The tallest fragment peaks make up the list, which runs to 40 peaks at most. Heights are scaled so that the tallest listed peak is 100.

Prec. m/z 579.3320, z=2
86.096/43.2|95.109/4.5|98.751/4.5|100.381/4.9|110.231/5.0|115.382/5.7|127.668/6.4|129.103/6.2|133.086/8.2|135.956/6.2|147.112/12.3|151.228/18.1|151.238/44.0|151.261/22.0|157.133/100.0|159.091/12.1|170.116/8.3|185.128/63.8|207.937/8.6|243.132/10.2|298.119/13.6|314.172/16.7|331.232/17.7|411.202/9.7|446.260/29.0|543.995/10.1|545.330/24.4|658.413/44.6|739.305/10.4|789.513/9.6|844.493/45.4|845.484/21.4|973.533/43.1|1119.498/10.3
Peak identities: 147.112 is y1; 331.232 is y3; 446.260 is y4; 545.330 is y5; 658.413 is y6; 844.493 is y7; 973.533 is y8; 185.128 is b2; 314.172 is b3; 129.103 is y1-H2O; 157.133 is a2; 243.132 is internal-LE; 86.096 is imm L/I; 159.091 is imm W
Plausible peptides: {"ALEWLVDALK": 0.99}
Mods: none; Intensity explained: 67%; Bonds covered: 7 of 9; Observed mass: 1156.649 Da

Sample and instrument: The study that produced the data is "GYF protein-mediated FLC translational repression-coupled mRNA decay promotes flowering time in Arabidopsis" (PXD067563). The biological source of the sample is Arabidopsis thaliana. Recorded for this sample: material: seedlings; time: 1 week old; genotype: gyf-1 complemented with pGYF1-GYF1-GFP; treatment: GFP-Trap pull-down; extract: GFP-Trap immunoprecipitate, on-bead digest. Digestion enzyme: trypsin. Mass spectrometer: Orbitrap Eclipse. Fragmentation method: HCD.